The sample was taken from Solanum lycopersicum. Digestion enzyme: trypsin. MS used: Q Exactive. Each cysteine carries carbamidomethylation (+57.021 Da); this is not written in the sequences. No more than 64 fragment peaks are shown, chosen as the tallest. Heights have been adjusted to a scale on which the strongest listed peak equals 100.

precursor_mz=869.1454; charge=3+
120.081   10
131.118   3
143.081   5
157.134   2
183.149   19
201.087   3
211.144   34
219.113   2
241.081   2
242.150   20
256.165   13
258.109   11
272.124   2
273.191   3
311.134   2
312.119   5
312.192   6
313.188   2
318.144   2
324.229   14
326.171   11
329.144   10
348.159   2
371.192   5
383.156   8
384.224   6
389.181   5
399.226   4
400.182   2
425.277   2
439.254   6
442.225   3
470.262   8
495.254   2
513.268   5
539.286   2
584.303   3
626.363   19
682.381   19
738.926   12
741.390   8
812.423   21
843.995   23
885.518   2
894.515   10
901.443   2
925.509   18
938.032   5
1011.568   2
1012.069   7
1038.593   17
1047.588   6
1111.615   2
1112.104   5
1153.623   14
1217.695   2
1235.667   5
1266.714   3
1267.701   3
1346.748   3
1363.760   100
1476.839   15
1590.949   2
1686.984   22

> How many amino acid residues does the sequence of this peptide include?
The peptide is 24 residues long.

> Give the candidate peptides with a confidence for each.
AALQEAFSTPILPLDILADRPPEK - 99%

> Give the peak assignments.
y4: 470.262
y5: 626.363
y6: 741.390
y7: 812.423
y8: 925.509
y9: 1038.593
y10: 1153.623
y11: 1266.714
y12: 1363.760
y12++: 682.381
y13: 1476.839
y13++: 738.926
y15: 1686.984
y15++: 843.995
y16++: 894.515
y17++: 938.032
y18++: 1011.568
y20++: 1111.615
y23++: 1267.701
b2: 143.081
b3: 256.165
b4: 384.224
b5: 513.268
b6: 584.303
y12-NH3: 1346.748
y16-H2O++: 885.518
b5-H2O: 495.254
b9-H2O: 901.443
int. PI-CO: 183.149
int. EA: 201.087
int. PI: 211.144
int. AF: 219.113
int. LQ: 242.150
int. QE: 258.109
int. QEA-H2O: 311.134
int. TPI: 312.192
int. ALQ: 313.188
int. PIL: 324.229
int. PLD: 326.171
int. QEA: 329.144
int. EAF: 348.159
int. LQE: 371.192
int. STPI: 399.226
int. TPIL: 425.277
int. LPLD: 439.254
imm F: 120.081

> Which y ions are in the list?
y4, y5, y6, y7, y8, y9, y10, y11, y12, y13, y15, y16, y17, y18, y20 and y23.